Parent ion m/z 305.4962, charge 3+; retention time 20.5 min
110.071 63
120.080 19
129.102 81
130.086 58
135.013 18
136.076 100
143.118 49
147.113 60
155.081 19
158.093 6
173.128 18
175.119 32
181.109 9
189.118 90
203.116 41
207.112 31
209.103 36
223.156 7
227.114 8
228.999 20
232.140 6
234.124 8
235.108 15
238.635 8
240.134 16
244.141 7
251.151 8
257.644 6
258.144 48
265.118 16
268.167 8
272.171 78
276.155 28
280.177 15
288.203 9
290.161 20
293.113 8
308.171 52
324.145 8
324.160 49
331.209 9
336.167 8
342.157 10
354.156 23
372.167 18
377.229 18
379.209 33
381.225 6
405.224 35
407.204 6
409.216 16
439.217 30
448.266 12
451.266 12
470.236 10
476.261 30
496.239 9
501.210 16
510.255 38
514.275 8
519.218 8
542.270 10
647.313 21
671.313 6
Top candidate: PGLHAYEK 99%
Modified residues: none
Monoisotopic mass: 913.4658 Da
Bond coverage: 7 of 7
Source protein: Lymphocyte-specific protein 1 (LSP1, P33241)
Organism: Homo sapiens
Residues the ladder does not order: none
Annotated peaks:
Imm-H: 110.071
y1-H2O: 129.102
y1-NH3: 130.086
Imm-Y: 136.076
y1: 147.113
b2: 155.081
int HA-CO: 181.109
b4++: 203.116
int AY-CO: 207.112
int HA: 209.103
int LH-CO: 223.156
int AY: 235.108
b5++: 238.635
int LH: 251.151
y2-H2O: 258.144
int YE-CO: 265.118
b3: 268.167
y2: 276.155
int YE: 293.113
int GLH: 308.171
y5++: 324.160
int HAY: 372.167
a4: 377.229
int GLHA: 379.209
b4: 405.224
y7++: 409.216
y3: 439.217
a5: 448.266
b5: 476.261
int HAYE: 501.210
y4: 510.255
y5: 647.313

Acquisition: Biological source: Homo sapiens. Protease for the digest: trypsin. Frag. method: HCD.